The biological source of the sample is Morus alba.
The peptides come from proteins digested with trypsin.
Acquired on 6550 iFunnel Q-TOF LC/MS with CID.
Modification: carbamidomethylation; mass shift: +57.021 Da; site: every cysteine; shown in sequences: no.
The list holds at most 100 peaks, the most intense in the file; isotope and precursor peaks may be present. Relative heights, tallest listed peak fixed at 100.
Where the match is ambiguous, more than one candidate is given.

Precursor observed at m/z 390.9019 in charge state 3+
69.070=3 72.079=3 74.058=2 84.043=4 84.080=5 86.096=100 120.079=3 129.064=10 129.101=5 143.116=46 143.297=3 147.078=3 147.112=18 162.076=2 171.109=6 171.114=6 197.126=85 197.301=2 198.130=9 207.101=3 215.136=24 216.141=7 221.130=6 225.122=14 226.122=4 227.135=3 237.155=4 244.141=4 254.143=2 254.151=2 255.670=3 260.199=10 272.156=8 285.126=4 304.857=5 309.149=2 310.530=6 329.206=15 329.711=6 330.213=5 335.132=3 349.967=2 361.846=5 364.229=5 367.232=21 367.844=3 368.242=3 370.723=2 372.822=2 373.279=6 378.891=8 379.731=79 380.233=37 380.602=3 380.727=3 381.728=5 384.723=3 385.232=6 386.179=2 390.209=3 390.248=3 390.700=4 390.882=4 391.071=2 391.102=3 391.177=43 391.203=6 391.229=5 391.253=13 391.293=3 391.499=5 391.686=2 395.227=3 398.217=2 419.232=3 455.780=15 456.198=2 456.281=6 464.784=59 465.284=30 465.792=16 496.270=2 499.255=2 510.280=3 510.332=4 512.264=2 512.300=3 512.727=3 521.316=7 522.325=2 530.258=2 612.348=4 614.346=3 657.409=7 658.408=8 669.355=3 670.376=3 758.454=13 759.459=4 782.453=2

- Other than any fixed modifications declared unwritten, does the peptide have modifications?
  No modifications to list.

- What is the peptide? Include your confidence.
  EIGLTFHLLK (prob. 99%)

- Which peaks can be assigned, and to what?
  74.058 is y1++ | 84.043 is Imm-E-H2O | 84.080 is Imm-K-NH3 | 86.096 is Imm-L/I | 120.079 is Imm-F | 129.101 is y1-H2O | 143.116 is IG-CO internal | 147.112 is y1 | 171.114 is IG internal | 215.136 is a2 | 216.141 is a2 13C | 225.122 is b2-H2O | 226.122 is b2-H2O 13C | 255.670 is y4++ | 260.199 is y2 | 272.156 is a3 | 329.206 is y5++ | 329.711 is y5++ 13C | 330.213 is y5++ 13C2 | 370.723 is y6-H2O++ | 373.279 is y3 | 379.731 is y6++ | 380.233 is y6++ 13C | 386.179 is TFH internal | 395.227 is b4-H2O | 398.217 is FHL internal | 455.780 is y8-H2O++ | 456.281 is y8-H2O++ 13C | 464.784 is y8++ | 465.284 is y8++ 13C | 496.270 is b5-H2O | 510.332 is y4 | 657.409 is y5 | 758.454 is y6 | 759.459 is y6 13C

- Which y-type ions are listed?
  y1, y2, y3, y4, y5, y6 and y8.

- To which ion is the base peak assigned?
  The ion observed at m/z 86.096 is Imm-L/I. It represents the immonium ion of leucine or isoleucine.